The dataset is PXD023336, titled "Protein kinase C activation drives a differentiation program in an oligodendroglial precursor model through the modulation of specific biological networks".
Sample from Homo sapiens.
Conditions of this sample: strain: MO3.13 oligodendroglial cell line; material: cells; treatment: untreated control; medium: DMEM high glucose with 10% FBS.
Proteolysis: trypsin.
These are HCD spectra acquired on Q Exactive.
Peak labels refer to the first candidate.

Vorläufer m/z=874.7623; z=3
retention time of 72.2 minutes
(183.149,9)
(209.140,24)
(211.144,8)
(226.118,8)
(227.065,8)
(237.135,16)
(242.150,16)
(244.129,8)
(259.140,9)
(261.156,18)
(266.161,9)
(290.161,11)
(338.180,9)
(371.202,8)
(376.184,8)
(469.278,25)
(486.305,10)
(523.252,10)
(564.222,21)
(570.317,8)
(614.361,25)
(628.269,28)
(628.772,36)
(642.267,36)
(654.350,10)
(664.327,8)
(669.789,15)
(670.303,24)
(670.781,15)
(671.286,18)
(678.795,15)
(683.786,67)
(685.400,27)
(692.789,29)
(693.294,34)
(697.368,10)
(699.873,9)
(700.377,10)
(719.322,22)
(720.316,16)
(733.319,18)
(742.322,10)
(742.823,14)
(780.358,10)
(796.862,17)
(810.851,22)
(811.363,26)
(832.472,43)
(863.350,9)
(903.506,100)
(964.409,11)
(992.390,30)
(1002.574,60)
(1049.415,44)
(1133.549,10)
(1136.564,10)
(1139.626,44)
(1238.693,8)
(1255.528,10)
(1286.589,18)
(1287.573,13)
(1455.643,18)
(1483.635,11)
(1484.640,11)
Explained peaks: y9 at 903.506; b12-18^2 at 683.786; y10 at 1002.574; y11 at 1139.626; b9 at 1049.415; y8 at 832.472; b11^2 at 642.267; b12^2 M+1 at 693.294; b8 at 992.390; b12^2 at 692.789; y7 at 685.400; y4-17 at 469.278; y6 at 614.361; int. VH-28 at 209.140; b14^2 at 810.851; b4 at 564.222; b13-18^2 at 733.319; a13 at 1455.643; int. VH at 237.135; b13^2 M+1 at 742.823; b13 M+1 at 1484.640; b13 at 1483.635; y4 at 486.305; b13^2 at 742.322; y2-17 at 259.140; int. HTV at 338.180; int. PI-28 at 183.149; b7 at 863.350; y11^2 at 570.317; y12 at 1238.693; int. GAP at 226.118; int. PI at 211.144
Leading candidate: C(+39.99)TYRPAMEGPHTVHVAFAGAPITR (medium, 70%)